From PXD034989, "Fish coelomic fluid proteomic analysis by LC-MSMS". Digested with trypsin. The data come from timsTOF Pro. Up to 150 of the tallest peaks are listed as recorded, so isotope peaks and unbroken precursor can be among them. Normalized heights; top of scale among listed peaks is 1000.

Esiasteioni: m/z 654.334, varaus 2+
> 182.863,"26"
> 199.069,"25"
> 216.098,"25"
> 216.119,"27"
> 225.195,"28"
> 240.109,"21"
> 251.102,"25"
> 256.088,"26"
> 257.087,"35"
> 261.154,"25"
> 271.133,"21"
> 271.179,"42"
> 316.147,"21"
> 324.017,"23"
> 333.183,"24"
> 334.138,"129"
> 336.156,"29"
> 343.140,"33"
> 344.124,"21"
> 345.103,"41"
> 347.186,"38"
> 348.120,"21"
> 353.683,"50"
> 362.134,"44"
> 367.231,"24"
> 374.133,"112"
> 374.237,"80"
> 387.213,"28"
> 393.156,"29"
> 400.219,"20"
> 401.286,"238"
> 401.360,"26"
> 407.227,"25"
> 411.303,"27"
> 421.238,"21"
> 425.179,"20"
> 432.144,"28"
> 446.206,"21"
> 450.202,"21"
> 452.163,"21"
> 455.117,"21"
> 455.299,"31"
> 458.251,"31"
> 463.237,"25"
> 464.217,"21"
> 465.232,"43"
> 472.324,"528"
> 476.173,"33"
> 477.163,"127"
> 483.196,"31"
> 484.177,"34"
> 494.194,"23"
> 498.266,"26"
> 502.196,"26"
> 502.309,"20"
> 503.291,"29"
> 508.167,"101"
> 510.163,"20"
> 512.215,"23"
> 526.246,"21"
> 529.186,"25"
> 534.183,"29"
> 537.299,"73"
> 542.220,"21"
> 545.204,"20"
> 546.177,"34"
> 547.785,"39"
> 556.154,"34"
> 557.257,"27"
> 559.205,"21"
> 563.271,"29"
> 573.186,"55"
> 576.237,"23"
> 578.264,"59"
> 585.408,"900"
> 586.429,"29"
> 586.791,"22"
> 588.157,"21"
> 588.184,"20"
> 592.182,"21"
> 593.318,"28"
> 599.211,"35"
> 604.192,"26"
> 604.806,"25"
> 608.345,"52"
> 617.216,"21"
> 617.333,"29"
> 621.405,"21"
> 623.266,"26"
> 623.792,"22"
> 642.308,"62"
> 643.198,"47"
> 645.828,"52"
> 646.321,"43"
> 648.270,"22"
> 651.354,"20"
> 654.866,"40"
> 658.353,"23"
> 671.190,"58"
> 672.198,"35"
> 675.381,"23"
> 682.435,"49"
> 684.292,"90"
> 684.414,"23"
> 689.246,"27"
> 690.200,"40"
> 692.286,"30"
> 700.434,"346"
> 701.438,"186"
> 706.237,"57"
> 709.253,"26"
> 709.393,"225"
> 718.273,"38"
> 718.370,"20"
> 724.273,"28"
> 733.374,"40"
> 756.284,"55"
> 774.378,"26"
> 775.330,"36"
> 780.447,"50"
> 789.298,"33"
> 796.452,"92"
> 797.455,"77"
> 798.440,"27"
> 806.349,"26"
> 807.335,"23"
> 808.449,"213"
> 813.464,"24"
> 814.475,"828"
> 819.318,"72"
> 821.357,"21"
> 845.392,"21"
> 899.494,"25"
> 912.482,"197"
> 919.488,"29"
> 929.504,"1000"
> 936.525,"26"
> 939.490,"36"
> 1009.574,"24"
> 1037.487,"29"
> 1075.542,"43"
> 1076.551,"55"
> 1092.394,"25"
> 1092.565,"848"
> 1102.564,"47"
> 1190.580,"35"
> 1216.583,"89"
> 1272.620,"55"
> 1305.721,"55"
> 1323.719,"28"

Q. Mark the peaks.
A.
- 401.286: y3 +LIR
- 472.324: y4 +A
- 585.408: y5 +I
- 700.434: y6 +D
- 814.475: y7 +N
- 929.504: y8 +D
- 1092.565: y9 +Y
- 216.098: b2 +TN
- 271.179: y2-NH3
- 455.299: y4-NH3
- 912.482: y8-NH3
- 1075.542: y9-NH3
- 199.069: b2-NH3
- 362.134: b3-NH3
- 476.173: b4-H2O
- 477.163: b4-NH3
- 706.237: b6-NH3
- 819.318: b7-NH3
- 345.103: int. DND
- 508.167: int. YDND
- 701.438: y6 M+1
- 1076.551: y9-NH3 M+1

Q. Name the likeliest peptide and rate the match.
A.
* TNYDNDIALIR (prob. 0.99)